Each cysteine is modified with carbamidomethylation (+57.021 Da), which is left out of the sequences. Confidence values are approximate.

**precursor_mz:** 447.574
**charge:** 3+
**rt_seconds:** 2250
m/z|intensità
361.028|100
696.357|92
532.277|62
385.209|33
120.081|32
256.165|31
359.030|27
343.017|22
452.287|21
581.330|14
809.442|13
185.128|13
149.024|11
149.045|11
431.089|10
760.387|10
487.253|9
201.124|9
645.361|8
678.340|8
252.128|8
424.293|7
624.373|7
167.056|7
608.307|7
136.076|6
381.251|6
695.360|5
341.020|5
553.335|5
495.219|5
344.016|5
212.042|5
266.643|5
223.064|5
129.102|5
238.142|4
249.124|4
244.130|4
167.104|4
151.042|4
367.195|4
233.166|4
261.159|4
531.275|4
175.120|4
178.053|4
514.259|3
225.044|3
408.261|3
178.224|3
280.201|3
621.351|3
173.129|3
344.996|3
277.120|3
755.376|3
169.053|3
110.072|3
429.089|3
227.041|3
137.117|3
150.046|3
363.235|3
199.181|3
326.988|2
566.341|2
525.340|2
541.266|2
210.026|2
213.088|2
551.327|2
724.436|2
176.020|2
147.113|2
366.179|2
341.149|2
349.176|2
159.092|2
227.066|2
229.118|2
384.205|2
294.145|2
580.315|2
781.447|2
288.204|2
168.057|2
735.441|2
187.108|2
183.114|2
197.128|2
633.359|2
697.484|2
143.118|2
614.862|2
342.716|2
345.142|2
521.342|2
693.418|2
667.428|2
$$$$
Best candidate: R(+10.01)LTAEDLFEAR(+10.01)
Estimated confidence: 0.99
Mods: a heavy SILAC label on R1 and a heavy SILAC label on R11
Molecular formula: C45[13C]12H93N9[15N]8O19
Monoisotopic mass: 1339.6999 Da
Explained intensity: 50%
Bonds covered: 9 of 10
Organism: Homo sapiens
Neutral mass: 1339.700 Da
Labelled peaks:
m/z 696.357: b6
m/z 532.277: y4
m/z 385.209: y3
m/z 120.081: immonium F
m/z 256.165: y2
m/z 452.287: b4
m/z 581.330: b5
m/z 809.442: b7
m/z 185.128: y1
m/z 760.387: y6
m/z 201.124: internal DL-CO
m/z 645.361: y5
m/z 678.340: b6-H2O
m/z 424.293: a4
m/z 381.251: b3
m/z 553.335: a5
m/z 266.643: y4²⁺
m/z 249.124: internal FE-CO
m/z 367.195: y3-H2O
m/z 233.166: internal LF-CO
m/z 261.159: internal LF
m/z 280.201: b2
m/z 277.120: internal FE
m/z 363.235: b3-H2O
m/z 229.118: internal DL
m/z 781.447: a7

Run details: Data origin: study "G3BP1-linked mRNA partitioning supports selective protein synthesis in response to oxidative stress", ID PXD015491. In terms of species, the sample is from Homo sapiens. The study asks how the stress granule nucleator G3BP1 partitions mRNAs and proteins under arsenite-induced oxidative stress in prostate cancer PC-3 cells. For proteomics, APEX proximity labelling compared heavy SILAC cells expressing APEX-G3BP1 with light SILAC cells expressing empty APEX vector, with or without arsenite. Biotinylated proteins were pulled down with streptavidin and the light and heavy samples were mixed per run. The sample: strain: PC-3; material: cells; extract: streptavidin pull-down of APEX-biotinylated proteins; silac mix: light empty-vector APEX control and heavy APEX-G3BP1. Digestion: trypsin. Peptides were fragmented with HCD and the spectra were recorded on Orbitrap Fusion Lumos.